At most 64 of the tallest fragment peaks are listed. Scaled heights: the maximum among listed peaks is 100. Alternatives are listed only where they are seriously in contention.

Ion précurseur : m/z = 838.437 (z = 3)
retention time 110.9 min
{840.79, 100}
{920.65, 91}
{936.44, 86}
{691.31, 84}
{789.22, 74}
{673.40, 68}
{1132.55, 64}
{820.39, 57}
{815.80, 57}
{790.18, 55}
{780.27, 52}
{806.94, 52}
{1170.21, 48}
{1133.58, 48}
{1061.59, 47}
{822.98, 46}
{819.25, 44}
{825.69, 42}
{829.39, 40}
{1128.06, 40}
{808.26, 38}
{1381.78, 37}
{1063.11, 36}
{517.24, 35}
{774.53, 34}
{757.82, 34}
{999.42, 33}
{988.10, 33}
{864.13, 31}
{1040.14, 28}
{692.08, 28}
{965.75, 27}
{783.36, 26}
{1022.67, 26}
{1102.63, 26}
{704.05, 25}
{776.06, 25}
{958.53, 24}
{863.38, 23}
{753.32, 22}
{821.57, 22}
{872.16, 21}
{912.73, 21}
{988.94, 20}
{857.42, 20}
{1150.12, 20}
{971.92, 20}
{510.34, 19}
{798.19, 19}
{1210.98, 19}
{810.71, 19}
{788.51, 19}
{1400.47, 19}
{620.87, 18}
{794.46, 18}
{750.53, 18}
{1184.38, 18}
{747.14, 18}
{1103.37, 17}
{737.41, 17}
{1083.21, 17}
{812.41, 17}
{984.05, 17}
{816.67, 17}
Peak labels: 517.24 y4; 673.40 y6; 999.42 y8; 1381.78 y12; 691.31 y12^2; 789.22 y14^2; 936.44 b9; 1132.55 b11; 1063.11 b20^2; 1170.21 b22^2; 757.82 b15^2 or y21^3; 1133.58 b11 13C
Possible identities: {"IEHDSIGALPVPVDAYYGVQTLR": "highly likely, 90%"}
PTMs: none; Source protein: aspartate ammonia-lyase (aspA, A0A4P9C9A2); Protein positions: 5-27; Measured neutral mass: 2512.289 Da; Order not shown by the fragments: I1-L9, P10-V11, P12-A15, G18-V19, T21-L22

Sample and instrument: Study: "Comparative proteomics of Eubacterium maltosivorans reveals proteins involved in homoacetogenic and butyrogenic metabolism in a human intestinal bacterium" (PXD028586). Source organism: Eubacterium maltosivorans. Sample details: material: cells; time: late exponential phase. Peptides were produced with trypsin as the protease. Instrument: LTQ Orbitrap; fragmentation: CID. MS2 resolution: low (0.5 m/z tolerance).